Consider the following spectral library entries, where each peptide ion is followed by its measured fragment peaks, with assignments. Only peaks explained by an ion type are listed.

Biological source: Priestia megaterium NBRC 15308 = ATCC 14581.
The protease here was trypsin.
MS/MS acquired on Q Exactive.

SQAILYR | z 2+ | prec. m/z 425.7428
60.0451 100 a1
84.0449 4 immonium Q-NH3
86.0969 18 immonium L/I
136.0756 4 immonium Y
157.1334 4 internal-AI-CO
158.0923 3 y1-NH3
175.1187 14 y1
185.1281 2 internal-AI
188.1020 2 a2
198.0873 7 b2-H2O
199.0712 18 b2-NH3
216.0975 64 b2
270.1080 5 b3-NH3
287.1345 13 b3
321.1557 4 y2-NH3
338.1816 7 y2
451.2656 8 y3
564.3501 6 y4
635.3876 5 y5
Match confidence: 0.99